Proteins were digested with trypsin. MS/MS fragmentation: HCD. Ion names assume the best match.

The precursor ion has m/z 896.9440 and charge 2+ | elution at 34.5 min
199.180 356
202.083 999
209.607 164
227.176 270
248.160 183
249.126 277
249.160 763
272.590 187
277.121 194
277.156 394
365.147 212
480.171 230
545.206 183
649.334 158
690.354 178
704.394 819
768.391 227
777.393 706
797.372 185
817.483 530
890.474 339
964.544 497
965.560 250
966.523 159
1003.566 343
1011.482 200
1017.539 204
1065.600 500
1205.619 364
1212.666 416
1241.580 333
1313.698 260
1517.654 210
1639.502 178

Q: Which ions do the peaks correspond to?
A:
  248.160 y(2) +TK
  704.394 y(7)
  817.483 y(8) +L
  964.544 y(9) +F
  1065.600 y(10) +T
  1212.666 y(11) +F
  1313.698 y(12) +T
  202.083 b(2) +SN
  365.147 b(3) +Y
  480.171 b(4) +D

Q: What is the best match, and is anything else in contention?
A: SNYDTFTFLGAQTVTK [99%]

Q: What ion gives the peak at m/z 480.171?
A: mz=480.171; ion=b(4); description=the first 4 residues (SNYD), charge 1+

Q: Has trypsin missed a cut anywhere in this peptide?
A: None present.

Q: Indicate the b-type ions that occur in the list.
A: b2, b3 and b4.